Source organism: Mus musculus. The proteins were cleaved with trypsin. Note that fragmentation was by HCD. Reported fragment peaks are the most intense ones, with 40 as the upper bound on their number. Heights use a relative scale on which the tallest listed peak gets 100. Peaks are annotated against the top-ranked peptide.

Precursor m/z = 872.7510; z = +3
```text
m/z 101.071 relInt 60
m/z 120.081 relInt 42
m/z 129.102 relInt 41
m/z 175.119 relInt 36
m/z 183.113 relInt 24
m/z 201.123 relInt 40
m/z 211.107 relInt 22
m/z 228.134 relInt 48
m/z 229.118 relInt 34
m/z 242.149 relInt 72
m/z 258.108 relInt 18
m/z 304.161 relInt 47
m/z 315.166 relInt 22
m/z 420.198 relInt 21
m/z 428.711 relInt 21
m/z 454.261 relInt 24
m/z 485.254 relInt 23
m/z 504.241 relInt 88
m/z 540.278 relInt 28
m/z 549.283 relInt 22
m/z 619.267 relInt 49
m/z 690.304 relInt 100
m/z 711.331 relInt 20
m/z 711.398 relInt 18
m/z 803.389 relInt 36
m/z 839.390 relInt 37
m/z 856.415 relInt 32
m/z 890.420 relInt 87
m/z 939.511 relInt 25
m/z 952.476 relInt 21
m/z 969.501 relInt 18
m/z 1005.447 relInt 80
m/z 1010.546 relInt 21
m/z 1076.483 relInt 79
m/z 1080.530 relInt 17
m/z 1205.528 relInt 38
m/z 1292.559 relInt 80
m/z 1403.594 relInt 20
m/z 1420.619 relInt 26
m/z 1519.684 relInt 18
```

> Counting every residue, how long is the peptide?
23 residues.

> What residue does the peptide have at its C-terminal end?
Residue: arginine (R).

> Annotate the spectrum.
y1 at 175.119 | y2 at 304.161 | y4 at 504.241 | y5 at 619.267 | y6 at 690.304 | y7 at 803.389 | y8 at 890.420 | y9 at 1005.447 | y10 at 1076.483 | y11 at 1205.528 | y12 at 1292.559 | y13 at 1420.619 | y14 at 1519.684 | b2 at 258.108 | b7 at 856.415 | b7^2+ at 428.711 | b8 at 969.501 | b8^2+ at 485.254 | b9^2+ at 549.283 | y13-NH3 at 1403.594 | b6-NH3 at 711.331 | b7-NH3 at 839.390 | b7-NH3^2+ at 420.198 | b8-NH3 at 952.476 | b9-NH3 at 1080.530 | b9-H2O^2+ at 540.278 | a1 at 101.071 | internal SL-H2O at 183.113 | internal SL at 201.123 | internal QV at 228.134 | internal DL at 229.118 | internal LQ at 242.149 | internal VQS at 315.166

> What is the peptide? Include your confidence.
QEKNDLQLQVQSEADSLADAEER
Est. probability: 0.99

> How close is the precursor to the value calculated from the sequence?
Error 0.0 ppm vs. calculated m/z 872.7510.

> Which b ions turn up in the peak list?
b2, b7, b8 and b9.

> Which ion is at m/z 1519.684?
The peak at m/z 1519.684 is y14: the last 14 residues (VQSEADSLADAEER), charge 1+.

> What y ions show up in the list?
y1, y2, y4, y5, y6, y7, y8, y9, y10, y11, y12, y13 and y14.